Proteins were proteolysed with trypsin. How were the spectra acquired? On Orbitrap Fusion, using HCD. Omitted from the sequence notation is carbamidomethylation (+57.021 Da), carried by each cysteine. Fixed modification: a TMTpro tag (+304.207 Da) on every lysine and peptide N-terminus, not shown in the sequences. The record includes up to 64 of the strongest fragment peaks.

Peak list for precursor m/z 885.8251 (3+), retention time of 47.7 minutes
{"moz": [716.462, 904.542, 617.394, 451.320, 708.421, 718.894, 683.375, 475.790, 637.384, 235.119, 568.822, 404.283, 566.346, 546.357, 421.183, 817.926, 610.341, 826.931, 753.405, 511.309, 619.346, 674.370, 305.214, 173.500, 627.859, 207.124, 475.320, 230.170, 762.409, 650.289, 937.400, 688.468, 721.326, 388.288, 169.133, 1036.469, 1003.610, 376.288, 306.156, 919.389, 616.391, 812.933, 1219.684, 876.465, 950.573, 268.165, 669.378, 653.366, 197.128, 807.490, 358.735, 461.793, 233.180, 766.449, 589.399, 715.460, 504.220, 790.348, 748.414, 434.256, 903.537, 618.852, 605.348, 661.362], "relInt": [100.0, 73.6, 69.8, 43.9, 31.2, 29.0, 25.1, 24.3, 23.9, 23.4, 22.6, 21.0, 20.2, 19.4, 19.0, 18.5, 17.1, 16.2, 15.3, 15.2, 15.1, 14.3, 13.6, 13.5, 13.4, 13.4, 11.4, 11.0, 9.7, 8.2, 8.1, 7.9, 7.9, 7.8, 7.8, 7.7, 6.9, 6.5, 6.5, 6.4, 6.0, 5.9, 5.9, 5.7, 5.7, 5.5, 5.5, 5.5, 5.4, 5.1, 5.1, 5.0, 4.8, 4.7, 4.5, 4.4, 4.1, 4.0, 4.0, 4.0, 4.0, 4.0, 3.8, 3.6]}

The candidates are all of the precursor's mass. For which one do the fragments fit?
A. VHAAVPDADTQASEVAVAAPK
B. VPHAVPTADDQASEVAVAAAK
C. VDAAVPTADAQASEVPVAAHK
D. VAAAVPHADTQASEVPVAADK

VAAAVPHADTQASEVPVAADK (D). b and y ions matched: 2 for A, 2 for B, 2 for C and 25 for D.

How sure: near certain
Identified fragments:
451.320,y1
566.346,y2
637.384,y3
708.421,y4
807.490,y5
904.542,y6
1003.610,y7
1219.684,y9
610.341,y9++
817.926,y13++
404.283,b1
475.320,b2
546.357,b3
617.394,b4
716.462,b5
950.573,b7
475.790,b7++
511.309,b8++
568.822,b9++
619.346,b10++
683.375,b11++
718.894,b12++
762.409,b13++
826.931,b14++
876.465,b15++
674.370,b11-H2O++
753.405,b13-H2O++
376.288,a1
589.399,a4
688.468,a5
169.133,internal VP-CO
197.128,internal VP
207.124,internal PH-CO
235.119,internal PH
268.165,internal AVP
306.156,internal PHA
421.183,internal PHAD
650.289,internal PHADTQ
305.214,cleaved tag